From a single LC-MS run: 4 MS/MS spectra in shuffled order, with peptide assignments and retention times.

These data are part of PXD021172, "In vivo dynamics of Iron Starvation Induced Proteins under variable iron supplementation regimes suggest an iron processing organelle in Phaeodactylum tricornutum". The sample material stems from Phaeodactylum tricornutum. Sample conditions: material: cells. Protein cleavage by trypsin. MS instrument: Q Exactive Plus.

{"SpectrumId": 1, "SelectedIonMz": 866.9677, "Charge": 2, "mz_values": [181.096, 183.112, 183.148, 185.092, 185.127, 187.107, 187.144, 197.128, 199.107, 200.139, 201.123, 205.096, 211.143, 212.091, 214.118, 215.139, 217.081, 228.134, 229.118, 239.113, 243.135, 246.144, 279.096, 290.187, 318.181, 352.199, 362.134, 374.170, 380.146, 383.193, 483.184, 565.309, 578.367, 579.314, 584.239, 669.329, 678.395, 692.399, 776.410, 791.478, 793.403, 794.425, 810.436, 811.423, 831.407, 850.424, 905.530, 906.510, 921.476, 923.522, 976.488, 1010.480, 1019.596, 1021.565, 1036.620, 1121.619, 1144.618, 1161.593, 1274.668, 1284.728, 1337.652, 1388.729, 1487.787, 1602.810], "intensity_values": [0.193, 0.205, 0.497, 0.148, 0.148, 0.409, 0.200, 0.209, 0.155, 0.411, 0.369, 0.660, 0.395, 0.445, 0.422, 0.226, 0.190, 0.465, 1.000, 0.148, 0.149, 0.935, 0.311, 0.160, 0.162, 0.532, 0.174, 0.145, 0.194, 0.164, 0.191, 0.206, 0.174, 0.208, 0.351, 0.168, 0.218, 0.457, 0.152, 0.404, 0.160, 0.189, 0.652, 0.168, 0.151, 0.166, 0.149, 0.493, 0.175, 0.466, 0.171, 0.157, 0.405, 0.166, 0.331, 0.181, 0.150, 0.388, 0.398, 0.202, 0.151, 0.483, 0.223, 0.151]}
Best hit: GFYDTLLLTHLNVNL (confident)
Fragment ions: y2-NH3 = 229.12, y2 = 246.14, b2 = 205.10, y7 = 810.44, LTH internal = 352.20, y8-NH3 = 906.51, b12 = 1388.73, y8 = 923.52, y2-H2O = 228.13, y9-NH3 = 1019.60, b11 = 1274.67, b10 = 1161.59, b5 = 584.24, y9 = 1036.62, b13 = 1487.79, YDT internal = 380.15, b4 = 483.18, YDT-H2O internal = 362.13, y8-H2O = 905.53
tR = 85.1 min

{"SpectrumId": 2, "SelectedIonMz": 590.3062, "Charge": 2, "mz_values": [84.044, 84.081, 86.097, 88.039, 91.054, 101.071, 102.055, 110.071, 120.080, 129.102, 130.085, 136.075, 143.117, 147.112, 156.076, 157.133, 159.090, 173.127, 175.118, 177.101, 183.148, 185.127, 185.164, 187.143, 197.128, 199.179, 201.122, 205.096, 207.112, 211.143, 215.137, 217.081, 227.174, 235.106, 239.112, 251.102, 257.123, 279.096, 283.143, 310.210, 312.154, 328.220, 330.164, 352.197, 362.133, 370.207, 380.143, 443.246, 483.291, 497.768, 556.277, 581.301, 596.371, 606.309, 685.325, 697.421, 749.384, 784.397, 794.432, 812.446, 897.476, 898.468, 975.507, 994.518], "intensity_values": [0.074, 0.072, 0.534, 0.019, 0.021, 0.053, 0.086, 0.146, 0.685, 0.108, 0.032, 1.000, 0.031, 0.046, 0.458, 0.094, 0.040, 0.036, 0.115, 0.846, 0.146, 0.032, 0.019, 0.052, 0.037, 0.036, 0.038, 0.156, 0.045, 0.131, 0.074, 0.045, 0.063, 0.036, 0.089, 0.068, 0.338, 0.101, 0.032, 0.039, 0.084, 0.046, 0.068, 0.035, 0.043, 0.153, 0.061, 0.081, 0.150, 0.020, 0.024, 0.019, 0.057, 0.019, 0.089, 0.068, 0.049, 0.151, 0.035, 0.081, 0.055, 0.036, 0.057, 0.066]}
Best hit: GFYDTLLLTH (confident)
Fragment ions: imm(Y) = 136.08, a2 = 177.10, imm(F) = 120.08, imm(L/I) = 86.10, y1 = 156.08, y2 = 257.12, b2 = 205.10, y3 = 370.21, y4 = 483.29, imm(H) = 110.07, YD internal = 279.10, y2-H2O = 239.11, DTL-H2O internal = 312.15, DTLL internal = 443.25, y7 = 812.45, TL internal = 215.14, y6 = 697.42, YD-CO internal = 251.10, DTL internal = 330.16, LL internal = 227.17, YDT internal = 380.14, y8 = 975.51, y5 = 596.37, TL-CO internal = 187.14, TLL internal = 328.22, DT internal = 217.08, YDT-H2O internal = 362.13, TLL-H2O internal = 310.21, TL-H2O internal = 197.13, LL-CO internal = 199.18, y7-H2O = 794.43, y3-H2O = 352.20, imm(D) = 88.04, precursor-H2O(2+) = 581.30
tR = 66.3 min

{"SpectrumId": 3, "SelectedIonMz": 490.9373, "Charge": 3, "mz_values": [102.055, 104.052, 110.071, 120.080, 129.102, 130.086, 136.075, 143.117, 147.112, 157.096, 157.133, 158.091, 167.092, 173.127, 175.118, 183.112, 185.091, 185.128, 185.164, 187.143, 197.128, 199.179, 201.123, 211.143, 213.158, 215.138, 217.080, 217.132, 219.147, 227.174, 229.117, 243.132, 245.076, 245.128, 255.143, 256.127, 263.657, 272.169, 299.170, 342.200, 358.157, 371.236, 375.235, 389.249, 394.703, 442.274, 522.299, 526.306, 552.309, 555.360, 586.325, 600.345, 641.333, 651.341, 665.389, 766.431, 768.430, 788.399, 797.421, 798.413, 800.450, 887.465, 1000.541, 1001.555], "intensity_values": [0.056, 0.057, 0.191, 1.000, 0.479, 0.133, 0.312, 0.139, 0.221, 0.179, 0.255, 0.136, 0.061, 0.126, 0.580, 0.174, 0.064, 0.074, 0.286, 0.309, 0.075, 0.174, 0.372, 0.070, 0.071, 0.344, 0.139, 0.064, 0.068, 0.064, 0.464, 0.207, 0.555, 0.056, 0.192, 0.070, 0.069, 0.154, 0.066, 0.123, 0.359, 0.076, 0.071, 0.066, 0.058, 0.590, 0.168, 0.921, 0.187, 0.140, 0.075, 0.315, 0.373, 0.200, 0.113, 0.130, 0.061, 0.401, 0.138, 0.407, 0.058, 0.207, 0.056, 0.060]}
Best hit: IDEIIVFN(deam)HLTR (confident)
Fragment ions: imm(F) = 120.08, y4 = 526.31, y1 = 175.12, DE internal = 245.08, b2 = 229.12, y6 = 788.40, y5 = 641.33, a2 = 201.12, b3 = 358.16, LT internal = 215.14, LT-CO internal = 187.14, IV-CO internal = 185.16, EI internal = 243.13, y7 = 887.47, y4-NH3(2+) = 255.14, imm(H) = 110.07, II-CO internal = 199.18, DE-CO internal = 217.08, y1-NH3 = 158.09, b6-H2O = 665.39, y3-H2O = 371.24, LT-H2O internal = 197.13, IV internal = 213.16, y4(2+) = 263.66, y3 = 389.25, II internal = 227.17, y6(2+) = 394.70, y8 = 1000.54, imm(E) = 102.06
tR = 53.5 min

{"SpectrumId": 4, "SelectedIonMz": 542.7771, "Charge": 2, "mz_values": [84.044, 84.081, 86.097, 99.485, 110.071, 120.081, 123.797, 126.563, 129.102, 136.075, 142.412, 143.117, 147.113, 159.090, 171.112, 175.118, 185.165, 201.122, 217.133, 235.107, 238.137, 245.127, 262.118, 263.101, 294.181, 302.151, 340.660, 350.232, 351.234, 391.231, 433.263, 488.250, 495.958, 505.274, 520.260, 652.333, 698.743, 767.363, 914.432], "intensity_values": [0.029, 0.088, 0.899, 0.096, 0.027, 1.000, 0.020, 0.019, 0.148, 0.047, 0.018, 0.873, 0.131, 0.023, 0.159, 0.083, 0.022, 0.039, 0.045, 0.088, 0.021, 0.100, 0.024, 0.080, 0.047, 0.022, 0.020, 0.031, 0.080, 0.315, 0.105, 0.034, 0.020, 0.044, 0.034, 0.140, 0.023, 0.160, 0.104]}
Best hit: GLFDFNPFK (confident)
Fragment ions: imm(F) = 120.08, imm(L/I) = 86.10, a2 = 143.12, y3 = 391.23, y6 = 767.36, b2 = 171.11, y1-H2O = 129.10, y5 = 652.33, y1 = 147.11, y7 = 914.43, PF internal = 245.13, FD-CO internal = 235.11, imm(K-NH3) = 84.08, FD internal = 263.10, y2 = 294.18, PF-CO internal = 217.13, y4 = 505.27, y4-NH3 = 488.25, FN internal = 262.12
tR = 77.4 min